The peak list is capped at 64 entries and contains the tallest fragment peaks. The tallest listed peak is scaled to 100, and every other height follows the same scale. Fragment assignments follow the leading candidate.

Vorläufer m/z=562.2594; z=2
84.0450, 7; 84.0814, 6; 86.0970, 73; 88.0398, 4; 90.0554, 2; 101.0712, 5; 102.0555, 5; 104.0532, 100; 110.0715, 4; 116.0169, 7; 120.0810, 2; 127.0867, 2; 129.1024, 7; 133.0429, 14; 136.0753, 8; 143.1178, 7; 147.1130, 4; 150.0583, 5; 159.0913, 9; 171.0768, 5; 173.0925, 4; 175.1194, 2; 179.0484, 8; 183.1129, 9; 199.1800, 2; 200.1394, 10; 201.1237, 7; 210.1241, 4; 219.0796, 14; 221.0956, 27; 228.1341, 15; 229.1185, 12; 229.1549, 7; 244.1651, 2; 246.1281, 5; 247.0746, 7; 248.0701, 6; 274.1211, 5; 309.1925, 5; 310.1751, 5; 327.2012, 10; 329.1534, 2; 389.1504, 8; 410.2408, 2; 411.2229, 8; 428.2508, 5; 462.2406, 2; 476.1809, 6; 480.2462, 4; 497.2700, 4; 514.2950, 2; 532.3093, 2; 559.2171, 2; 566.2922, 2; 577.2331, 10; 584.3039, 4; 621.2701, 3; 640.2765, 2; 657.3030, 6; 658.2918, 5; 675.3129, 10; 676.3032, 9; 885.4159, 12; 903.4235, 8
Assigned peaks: {"y1 +A": 90.0554, "y2 +M": 221.0956, "b2 +QV": 228.1341, "b3 +V": 327.2012, "b4 +T": 428.2508, "b6 +SC[+57.0215]": 675.3129, "b8 +LD": 903.4235, "b2-H2O": 210.1241, "b3-H2O": 309.1925, "b3-NH3": 310.1751, "b4-H2O": 410.2408, "b4-NH3": 411.2229, "b5-H2O": 497.2700, "b6-H2O": 657.3030, "b6-NH3": 658.2918, "b8-H2O": 885.4159, "a1": 101.0712, "a2": 200.1394, "internal VT-H2O": 183.1129, "internal VT": 201.1237, "internal DM-CO": 219.0796, "internal LD": 229.1185, "internal C[+57.0215]L-CO": 246.1281, "internal DM": 247.0746, "internal SC[+57.0215]": 248.0701, "internal C[+57.0215]L": 274.1211, "internal C[+57.0215]LD": 389.1504, "internal SC[+57.0215]LD": 476.1809, "imm Q-NH3": 84.0450, "imm L/I": 86.0970, "imm D": 88.0398, "imm M": 104.0532, "imm C(cam)": 133.0429}
Putative IDs:
  QVVTSC[+57.0215]LDMA [0.99]
Mods: carbamidomethylation on C6 | Bonds covered: 6 of 9 | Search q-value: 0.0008 | Protein's organism: Nematostella vectensis | Cleavage: one end was not made by the enzyme

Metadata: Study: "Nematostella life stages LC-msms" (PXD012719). The sample was sourced from Nematostella vectensis. The proteins had been digested by trypsin. MS instrument: Q Exactive. The peak lists were processed by MaxQuant, which moves fragments of known charge to their 1+ m/z.